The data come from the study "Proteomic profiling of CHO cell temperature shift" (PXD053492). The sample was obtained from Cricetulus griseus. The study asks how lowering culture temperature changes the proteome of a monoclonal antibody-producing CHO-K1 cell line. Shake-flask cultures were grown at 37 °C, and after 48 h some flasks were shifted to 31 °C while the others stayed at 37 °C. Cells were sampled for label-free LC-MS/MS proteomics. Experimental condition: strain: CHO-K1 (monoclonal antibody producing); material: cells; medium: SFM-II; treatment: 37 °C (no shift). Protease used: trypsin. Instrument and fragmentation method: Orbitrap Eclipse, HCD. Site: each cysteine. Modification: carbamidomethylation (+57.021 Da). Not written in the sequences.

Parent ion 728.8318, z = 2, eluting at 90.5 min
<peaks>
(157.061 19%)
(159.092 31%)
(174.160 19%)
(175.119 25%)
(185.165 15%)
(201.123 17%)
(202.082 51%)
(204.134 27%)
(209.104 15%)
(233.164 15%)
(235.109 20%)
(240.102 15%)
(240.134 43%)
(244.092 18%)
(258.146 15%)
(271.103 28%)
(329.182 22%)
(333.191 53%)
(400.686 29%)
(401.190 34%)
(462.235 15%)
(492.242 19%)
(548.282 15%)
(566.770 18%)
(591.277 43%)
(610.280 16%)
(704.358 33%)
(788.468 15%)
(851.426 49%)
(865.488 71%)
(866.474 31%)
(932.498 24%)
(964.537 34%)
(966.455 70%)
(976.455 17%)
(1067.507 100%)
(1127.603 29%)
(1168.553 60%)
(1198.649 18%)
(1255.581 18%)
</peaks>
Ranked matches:
#1 SGGSTTDFLEEWK (prob. 0.99)
Modifications: none | Molecular formula: C64H93N15O24 | Cleavages seen: 9 of 12 | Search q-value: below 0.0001 | Protein match: PRKC apoptosis WT1 regulator protein isoform X2 (Pawr, A0A8C2LVC2) | Location: 8-20 | Order not shown by the fragments: S1-G3, W12-K13
Peak annotations: 159.092 imm. W, 202.082 b3, 271.103 b4-H2O, 333.191 y2, 462.235 y3, 591.277 y4, 704.358 y5, 851.426 y6, 966.455 y7, 1067.507 y8, 1168.553 y9, 1255.581 y10